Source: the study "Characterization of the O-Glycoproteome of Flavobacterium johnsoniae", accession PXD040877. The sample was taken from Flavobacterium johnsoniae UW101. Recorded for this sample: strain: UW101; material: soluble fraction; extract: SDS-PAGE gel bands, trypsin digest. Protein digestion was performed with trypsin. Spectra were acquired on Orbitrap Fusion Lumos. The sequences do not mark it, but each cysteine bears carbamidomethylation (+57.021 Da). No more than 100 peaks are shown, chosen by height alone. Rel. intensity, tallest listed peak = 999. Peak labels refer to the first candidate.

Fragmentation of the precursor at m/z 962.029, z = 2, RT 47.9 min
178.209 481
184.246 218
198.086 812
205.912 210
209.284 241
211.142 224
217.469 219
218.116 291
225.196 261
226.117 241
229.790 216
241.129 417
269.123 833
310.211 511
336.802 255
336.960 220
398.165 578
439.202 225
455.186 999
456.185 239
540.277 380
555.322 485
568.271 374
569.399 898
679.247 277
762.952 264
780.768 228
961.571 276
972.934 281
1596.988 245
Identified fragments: y_5 569.399, b_2 +[Delta:H(2)C(2)]-NG 198.086, b_3 +A 269.123, b_4 +E 398.165, b_5 +G 455.186, b_6 +I 568.271, a_3 241.129, a_6 540.277, IP internal 211.142, PLV internal 310.211, b_5 M+1 456.185
Assignment: [Delta:H(2)C(2)]-NGAEGIILGCTEIPLVIK, uncertain, 40%
Measured neutral mass: 1922.043 Da